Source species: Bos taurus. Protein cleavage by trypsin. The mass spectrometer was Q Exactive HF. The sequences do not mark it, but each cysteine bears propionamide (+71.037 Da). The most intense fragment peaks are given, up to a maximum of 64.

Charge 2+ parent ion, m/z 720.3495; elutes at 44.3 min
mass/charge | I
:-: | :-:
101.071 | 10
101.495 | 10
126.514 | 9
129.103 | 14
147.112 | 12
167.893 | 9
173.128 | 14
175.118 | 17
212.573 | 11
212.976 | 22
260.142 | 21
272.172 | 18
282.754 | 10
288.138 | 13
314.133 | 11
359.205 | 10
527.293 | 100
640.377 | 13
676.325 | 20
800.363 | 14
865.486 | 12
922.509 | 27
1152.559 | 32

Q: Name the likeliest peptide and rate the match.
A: LCDDGPQLPASPR
Certainty: very high

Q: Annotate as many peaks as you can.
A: 101.07 imm. Q, 175.12 y1, 260.14 a2, 272.17 y2, 288.14 b2, 359.21 y3, 527.29 y5, 640.38 y6, 865.49 y8, 922.51 y9, 1152.56 y11